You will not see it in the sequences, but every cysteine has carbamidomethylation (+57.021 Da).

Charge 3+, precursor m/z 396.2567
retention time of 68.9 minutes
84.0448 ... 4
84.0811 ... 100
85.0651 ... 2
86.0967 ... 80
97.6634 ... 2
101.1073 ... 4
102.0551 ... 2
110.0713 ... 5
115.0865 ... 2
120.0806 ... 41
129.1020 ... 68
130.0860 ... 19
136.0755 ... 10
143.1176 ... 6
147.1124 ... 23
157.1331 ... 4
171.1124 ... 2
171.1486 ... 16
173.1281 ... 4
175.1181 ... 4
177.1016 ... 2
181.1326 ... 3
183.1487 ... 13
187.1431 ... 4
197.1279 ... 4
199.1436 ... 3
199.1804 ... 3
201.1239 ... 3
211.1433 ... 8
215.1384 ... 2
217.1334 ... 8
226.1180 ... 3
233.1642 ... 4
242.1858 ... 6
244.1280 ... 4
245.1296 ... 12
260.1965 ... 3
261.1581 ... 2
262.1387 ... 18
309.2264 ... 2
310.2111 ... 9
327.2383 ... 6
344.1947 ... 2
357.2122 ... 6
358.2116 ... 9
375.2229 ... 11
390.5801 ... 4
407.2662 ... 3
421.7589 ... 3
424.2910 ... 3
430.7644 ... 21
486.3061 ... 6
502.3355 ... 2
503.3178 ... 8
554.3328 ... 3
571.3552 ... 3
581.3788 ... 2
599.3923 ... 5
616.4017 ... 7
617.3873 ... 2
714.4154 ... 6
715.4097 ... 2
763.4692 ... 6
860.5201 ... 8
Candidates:
#1 KVVPFLKIDK: secure
PTMs: none; Chemical formula: C58H99N13O13; Mass error: -0.2 ppm; Explained intensity: 86%; Bonds covered: 7 of 9; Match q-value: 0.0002; Measured neutral mass: 1185.748 Da
Fragment matches: 84.0811: imm(K-17), 86.0967: imm(L/I), 129.1020: y_1-18, 120.0806: imm(F), 147.1124: y_1, 430.7644: y_7(2+), 130.0860: y_1-17, 262.1387: y_2, 171.1486: internal VV-28, 245.1296: internal PF, 375.2229: y_3, 358.2116: internal PFL, 310.2111: b_3-17, 503.3178: y_4, 211.1433: b_2-17, 217.1334: internal PF-28, 860.5201: y_7, 616.4017: y_5, 327.2383: b_3, 763.4692: y_6, 242.1858: internal LK, 714.4154: internal PFLKID, 357.2122: y_3-18, 486.3061: internal PFLK, 599.3923: internal PFLKI, 244.1280: y_2-18, 390.5801: precursor-17(3+), 233.1642: internal FL-28, 101.1073: a_1, 197.1279: internal VP, 554.3328: b_5-17, 407.2662: b_4-17, 199.1436: internal VV, 571.3552: b_5, 424.2910: b_4, 421.7589: y_7-18(2+), 344.1947: internal VPF, 309.2264: b_3-18, 261.1581: internal FL, 502.3355: internal FLKI

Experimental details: For digestion, trypsin was used. Acquired on Q Exactive Plus with HCD.